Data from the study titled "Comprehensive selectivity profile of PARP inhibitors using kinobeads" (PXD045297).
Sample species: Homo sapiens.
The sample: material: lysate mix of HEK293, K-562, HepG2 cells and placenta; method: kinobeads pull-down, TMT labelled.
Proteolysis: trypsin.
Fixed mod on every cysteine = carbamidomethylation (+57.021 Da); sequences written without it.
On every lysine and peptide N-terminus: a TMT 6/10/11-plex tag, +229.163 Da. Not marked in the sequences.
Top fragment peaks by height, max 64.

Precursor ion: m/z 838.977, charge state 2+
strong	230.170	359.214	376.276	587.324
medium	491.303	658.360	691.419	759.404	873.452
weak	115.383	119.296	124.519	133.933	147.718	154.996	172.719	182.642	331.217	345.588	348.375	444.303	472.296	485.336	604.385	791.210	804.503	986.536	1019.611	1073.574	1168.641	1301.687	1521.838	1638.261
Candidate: ELDATNISIDK
Match confidence: 99%
PTMs: only the fixed ones
Calculated monoisotopic mass: 1675.9398 Da
Matched intensity: 85%
Bond coverage: 10 of 10
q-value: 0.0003
Protein match: Ephrin type-A receptor 3 (EPHA3, P29320)
Order not fixed by the main ion series: none
Assignments: 376.276 -> y1; 491.303 -> y2; 604.385 -> y3; 691.419 -> y4; 804.503 -> y5; 359.214 -> b1; 472.296 -> b2; 587.324 -> b3; 658.360 -> b4; 759.404 -> b5; 873.452 -> b6; 986.536 -> b7; 1073.574 -> b8; 1301.687 -> b10; 1168.641 -> b9-H2O; 331.217 -> a1; 444.303 -> a2; 230.170 -> cleaved tag